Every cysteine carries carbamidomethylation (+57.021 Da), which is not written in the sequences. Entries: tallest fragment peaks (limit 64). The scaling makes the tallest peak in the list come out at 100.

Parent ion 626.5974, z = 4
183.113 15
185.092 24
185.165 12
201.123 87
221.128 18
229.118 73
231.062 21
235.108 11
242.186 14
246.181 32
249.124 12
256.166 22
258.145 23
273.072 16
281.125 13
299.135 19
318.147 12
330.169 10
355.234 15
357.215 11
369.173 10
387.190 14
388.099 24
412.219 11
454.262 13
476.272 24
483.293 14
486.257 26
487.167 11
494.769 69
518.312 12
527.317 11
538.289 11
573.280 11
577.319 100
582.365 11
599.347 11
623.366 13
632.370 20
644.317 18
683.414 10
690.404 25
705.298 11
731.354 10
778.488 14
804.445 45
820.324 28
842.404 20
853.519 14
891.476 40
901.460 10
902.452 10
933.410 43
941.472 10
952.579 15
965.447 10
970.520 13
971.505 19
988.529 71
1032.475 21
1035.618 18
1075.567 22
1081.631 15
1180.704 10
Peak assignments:
185.092 internal-SP
201.123 a2
221.128 internal-TF-CO
229.118 b2
235.108 internal-FS
242.186 internal-LK
246.181 y2
249.124 internal-TF
258.145 internal-TGV
281.125 internal-PSN-H2O
299.135 internal-PSN
330.169 b3
357.215 y3-H2O
369.173 b4-H2O
387.190 b4
412.219 internal-PSNI
476.272 y4
486.257 b5
494.769 y9²⁺
538.289 y10²⁺
577.319 y5
599.347 b6
632.370 b13-H2O²⁺
690.404 y6
804.445 y7
891.476 y8
970.520 y9-H2O
971.505 y9-NH3
988.529 y9
1075.567 y10
1081.631 b11
1180.704 b12
Ranking:
* VETGVLKPGTVVTFSPSNITTEVK: firm, 99%
Monoisotopic mass: 2502.3581 Da | Share of listed intensity explained: 65% | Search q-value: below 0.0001 | Observed mass: 2502.360 Da | Order not shown by the fragments: V1-E2, K7-V11, T13-F14, T21-E22, V23-K24

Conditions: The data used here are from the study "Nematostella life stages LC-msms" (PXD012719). Source organism: Nematostella vectensis. For digestion, trypsin was used. Acquired on Q Exactive with HCD.